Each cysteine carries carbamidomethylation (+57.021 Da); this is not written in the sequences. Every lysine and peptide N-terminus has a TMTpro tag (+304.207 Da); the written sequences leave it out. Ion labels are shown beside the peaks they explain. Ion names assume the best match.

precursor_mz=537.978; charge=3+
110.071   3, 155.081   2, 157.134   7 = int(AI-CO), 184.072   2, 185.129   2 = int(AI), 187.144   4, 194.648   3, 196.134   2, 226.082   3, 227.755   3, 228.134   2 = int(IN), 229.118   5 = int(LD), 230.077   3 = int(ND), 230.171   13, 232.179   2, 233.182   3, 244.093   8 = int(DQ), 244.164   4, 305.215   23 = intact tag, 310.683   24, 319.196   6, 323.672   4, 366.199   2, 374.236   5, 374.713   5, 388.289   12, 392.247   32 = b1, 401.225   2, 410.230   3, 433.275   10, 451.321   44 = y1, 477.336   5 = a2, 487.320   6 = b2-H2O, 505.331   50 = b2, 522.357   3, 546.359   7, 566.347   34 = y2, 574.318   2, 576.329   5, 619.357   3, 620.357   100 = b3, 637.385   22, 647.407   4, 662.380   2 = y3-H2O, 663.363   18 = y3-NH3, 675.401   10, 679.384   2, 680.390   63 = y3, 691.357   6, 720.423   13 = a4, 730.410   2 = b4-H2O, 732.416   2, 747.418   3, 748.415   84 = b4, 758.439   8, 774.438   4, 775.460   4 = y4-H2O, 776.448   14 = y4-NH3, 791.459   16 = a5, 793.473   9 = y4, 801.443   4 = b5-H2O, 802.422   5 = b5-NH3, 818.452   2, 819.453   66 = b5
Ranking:
1. SLDQAINDK - 0.99
Intensity explained: 76%; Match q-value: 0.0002; Protein: Structural maintenance of chromosomes protein 3 (SMC3, Q9UQE7); Protein's organism: Homo sapiens; Measured neutral mass: 1610.912 Da; Residues whose order the peaks leave open: none

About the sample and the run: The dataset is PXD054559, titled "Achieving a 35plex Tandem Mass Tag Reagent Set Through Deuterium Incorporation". The sample under study is from Homo sapiens. Experimental condition: material: cells. The proteins were cleaved with trypsin. Fragmentation was carried out by HCD.